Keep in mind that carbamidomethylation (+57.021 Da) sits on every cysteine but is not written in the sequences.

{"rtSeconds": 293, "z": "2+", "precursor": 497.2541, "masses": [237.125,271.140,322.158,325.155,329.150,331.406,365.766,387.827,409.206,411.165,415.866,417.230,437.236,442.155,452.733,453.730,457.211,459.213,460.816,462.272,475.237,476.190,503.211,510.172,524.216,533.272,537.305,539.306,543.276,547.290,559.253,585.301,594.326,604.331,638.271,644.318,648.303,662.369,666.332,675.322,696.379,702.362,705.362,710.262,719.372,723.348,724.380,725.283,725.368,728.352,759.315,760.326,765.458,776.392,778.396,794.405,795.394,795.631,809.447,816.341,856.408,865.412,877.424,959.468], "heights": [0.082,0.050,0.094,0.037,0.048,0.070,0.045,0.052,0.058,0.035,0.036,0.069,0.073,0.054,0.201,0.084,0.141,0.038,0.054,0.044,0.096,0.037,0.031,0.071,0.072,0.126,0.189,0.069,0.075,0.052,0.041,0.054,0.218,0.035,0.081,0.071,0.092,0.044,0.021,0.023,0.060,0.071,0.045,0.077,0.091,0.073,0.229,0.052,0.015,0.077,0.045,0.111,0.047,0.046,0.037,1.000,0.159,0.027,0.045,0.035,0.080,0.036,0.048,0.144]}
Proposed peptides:
1. AQAEGKFDK (near certain, 99%)
Calculated monoisotopic mass: 992.4927 Da
Backbone bonds with an ion: 5 of 8
Precursor neutral mass: 992.494 Da
Peak identities: 271.14 b3 | 409.21 y3 | 452.73 y8-H2O(2+) | 537.31 y4 | 585.30 b6 | 594.33 y5 | 705.36 y6-H2O | 776.39 y7-H2O | 794.41 y7

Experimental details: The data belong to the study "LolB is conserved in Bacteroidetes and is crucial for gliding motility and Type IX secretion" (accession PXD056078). The specimen is from Flavobacterium johnsoniae. The digestion used trypsin. The instrument was timsTOF Pro.